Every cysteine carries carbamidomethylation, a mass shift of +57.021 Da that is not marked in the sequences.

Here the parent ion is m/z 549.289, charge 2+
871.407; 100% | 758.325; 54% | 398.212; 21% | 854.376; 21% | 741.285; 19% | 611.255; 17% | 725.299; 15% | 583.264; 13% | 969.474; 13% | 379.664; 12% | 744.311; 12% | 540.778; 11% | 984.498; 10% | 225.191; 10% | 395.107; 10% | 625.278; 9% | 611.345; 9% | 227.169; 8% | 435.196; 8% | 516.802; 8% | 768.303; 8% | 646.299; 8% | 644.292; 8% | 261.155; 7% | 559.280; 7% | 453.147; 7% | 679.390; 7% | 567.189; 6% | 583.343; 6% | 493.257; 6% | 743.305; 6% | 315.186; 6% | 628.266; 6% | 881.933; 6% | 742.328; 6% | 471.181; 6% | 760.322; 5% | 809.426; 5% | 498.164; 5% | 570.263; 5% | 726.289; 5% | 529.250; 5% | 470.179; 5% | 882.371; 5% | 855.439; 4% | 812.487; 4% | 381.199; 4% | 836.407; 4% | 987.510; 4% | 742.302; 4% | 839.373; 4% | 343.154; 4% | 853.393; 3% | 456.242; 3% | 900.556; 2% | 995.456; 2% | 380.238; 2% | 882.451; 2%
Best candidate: LLLDNMHNK
Estimated probability: 99%
Modifications: none
Intensity explained: 47%
Backbone bonds with an ion: 6 of 8
Protein: Cilia- and flagella- associated protein 210 (Cfap210, A0JLY1)
Organism: Mus musculus
Precursor neutral mass: 1096.563 Da
Order not shown by the fragments: D4-N5, N8-K9
Marked peaks:
| m/z | ion |
|---|---|
| 261.155 | y2 |
| 379.664 | y6²⁺ |
| 398.212 | y3 |
| 456.242 | int LLDN |
| 529.250 | y4 |
| 540.778 | prec-NH3²⁺ |
| 741.285 | y6-NH3 |
| 758.325 | y6 |
| 853.393 | y7-H2O |
| 854.376 | y7-NH3 |
| 871.407 | y7 |
| 984.498 | y8 |

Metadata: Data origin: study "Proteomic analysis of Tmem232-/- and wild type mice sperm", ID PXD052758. Sample species: Mus musculus. Proteolytic enzyme: trypsin. Source instrument: timsTOF Pro. Multiply charged fragments may be listed at their singly charged m/z, since the data were charge-deconvoluted.